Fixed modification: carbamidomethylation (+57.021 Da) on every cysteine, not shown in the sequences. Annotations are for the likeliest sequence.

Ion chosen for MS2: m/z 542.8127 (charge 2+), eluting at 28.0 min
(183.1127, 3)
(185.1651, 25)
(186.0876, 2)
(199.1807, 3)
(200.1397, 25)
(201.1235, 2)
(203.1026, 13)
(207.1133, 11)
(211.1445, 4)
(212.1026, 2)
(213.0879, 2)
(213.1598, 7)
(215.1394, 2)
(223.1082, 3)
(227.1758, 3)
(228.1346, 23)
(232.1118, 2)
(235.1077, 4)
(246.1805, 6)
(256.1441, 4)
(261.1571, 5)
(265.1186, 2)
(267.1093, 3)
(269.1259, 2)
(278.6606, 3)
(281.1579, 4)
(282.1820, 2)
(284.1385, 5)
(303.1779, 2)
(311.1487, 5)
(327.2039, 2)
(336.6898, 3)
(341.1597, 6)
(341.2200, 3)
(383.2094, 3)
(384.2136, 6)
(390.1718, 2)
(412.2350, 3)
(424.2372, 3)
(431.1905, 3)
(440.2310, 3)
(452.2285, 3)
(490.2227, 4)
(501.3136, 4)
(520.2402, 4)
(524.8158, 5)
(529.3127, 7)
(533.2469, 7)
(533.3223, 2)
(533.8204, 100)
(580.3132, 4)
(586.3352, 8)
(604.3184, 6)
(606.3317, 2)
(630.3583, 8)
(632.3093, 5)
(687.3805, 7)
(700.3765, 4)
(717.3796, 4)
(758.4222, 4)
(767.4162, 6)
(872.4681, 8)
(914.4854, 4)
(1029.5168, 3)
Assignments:
- 185.1651: a2
- 213.1598: b2
- 246.1805: y2
- 327.2039: b3
- 529.3127: y4
- 586.3352: y5
- 687.3805: y6
- 758.4222: y7
- 872.4681: y8
Suggested sequence: LVNATGPWVK
ID confidence: 90%
Molecular formula: C51H81N13O13 | Monoisotopic mass: 1083.6077 Da | Mass error: +2.9 ppm | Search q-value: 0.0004

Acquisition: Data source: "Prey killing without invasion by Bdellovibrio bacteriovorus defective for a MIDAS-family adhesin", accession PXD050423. Experimental condition: organism: Escherichia coli prey with Bdellovibrio bacteriovorus predator; strain: B. bacteriovorus HD100 Δbd0875 on E. coli S17-1; material: empty bdelloplasts enriched by Percoll gradient; genotype: predator deletion of bd0875 (MIDAS adhesin). Proteolysis was carried out with trypsin. Fragmentation: HCD; instrument: Q Exactive.